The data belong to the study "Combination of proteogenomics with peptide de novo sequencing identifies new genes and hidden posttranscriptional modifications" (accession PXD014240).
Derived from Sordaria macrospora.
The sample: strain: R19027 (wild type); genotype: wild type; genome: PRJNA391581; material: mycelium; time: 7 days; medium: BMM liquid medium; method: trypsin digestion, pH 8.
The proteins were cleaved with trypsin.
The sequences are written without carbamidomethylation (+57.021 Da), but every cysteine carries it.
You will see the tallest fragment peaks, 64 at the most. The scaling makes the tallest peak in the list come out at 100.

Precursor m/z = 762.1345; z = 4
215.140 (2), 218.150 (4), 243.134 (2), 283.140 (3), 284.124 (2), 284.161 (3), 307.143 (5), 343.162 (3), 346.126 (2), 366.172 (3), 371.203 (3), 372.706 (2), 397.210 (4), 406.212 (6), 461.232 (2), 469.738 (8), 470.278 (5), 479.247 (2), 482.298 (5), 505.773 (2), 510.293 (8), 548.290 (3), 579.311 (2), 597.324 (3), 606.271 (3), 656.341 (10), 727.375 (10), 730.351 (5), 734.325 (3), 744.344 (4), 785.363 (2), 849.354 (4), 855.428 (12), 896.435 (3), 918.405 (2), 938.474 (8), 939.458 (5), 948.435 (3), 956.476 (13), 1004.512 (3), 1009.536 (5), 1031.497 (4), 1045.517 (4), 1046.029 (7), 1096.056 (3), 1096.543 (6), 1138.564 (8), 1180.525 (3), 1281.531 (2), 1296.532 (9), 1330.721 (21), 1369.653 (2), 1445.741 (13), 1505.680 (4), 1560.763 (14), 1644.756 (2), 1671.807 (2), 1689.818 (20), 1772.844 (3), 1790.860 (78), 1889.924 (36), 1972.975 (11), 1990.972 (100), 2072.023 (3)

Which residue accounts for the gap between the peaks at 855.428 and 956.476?
The observed gap, 101.048, agrees with the residue mass of threonine (T), 101.048.

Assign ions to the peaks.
[(215.14, "internal-LE-28"), (218.15, "y2"), (243.13, "internal-LE"), (346.13, "internal-TED"), (371.20, "b4"), (406.21, "y4"), (469.74, "b10-18^2"), (470.28, "b5"), (656.34, "b7"), (727.38, "b8"), (855.43, "b9"), (938.47, "b10-18"), (939.46, "b10-17"), (956.48, "b10"), (1004.51, "y10"), (1045.52, "y20^2"), (1096.06, "y21^2"), (1138.56, "b12-18"), (1330.72, "y13"), (1445.74, "y14"), (1560.76, "y15"), (1671.81, "y16-18"), (1689.82, "y16"), (1772.84, "b18"), (1790.86, "y17"), (1889.92, "y18"), (1972.98, "y19-18"), (1990.97, "y19"), (2072.02, "y20-18")]

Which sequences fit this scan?
  AGNKVGEAQTVTVTEDDGIRPTASLEGMAK	almost certain, 99%

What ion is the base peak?
m/z 1990.972 is due to y19, that is, the last 19 residues (TVTEDDGIRPTASLEGMAK), charge 1+.

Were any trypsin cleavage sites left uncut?
The chain stayed uncut after K4, which makes 1.